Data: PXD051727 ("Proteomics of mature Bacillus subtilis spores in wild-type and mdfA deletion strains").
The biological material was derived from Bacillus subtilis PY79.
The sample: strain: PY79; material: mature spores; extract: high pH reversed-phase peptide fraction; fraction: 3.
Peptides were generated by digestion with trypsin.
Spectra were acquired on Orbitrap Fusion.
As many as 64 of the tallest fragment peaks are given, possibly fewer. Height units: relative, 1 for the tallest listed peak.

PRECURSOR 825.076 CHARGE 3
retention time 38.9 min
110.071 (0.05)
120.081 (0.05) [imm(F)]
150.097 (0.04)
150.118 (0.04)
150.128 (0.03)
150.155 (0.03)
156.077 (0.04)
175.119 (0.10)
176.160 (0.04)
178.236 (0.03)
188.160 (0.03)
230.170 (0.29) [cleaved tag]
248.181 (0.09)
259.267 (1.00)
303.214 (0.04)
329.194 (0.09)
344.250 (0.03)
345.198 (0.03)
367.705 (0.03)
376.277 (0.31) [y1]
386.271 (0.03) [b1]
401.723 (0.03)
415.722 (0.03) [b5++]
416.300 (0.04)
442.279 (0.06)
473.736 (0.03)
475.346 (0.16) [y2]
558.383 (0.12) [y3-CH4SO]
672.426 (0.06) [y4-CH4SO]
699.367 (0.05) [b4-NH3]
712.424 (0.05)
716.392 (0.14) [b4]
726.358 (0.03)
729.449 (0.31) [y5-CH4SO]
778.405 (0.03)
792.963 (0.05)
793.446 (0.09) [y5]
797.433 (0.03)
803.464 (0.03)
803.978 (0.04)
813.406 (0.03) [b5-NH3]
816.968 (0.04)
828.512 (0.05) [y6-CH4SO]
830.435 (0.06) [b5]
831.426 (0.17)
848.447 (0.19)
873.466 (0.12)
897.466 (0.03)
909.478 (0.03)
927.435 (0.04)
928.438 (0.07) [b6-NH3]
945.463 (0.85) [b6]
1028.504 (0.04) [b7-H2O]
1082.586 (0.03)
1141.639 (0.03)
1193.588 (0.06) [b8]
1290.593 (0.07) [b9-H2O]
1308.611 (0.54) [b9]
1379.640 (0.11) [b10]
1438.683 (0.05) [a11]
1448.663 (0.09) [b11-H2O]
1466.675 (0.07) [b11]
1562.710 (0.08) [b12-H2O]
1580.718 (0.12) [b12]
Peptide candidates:
#1 [TMT6plex]-RNSENN[Deamidated]TFDASNVGNM[Oxidation]VK[TMT6plex] via the M+1 peak: 0.90
Monoisotopic mass: 2471.2116 Da; Backbone bonds with an ion: 12 of 17; Measured neutral mass: 2472.206 Da (M+1 peak); Residues the ladder does not order: N2-E4, T7-F8, G14-M16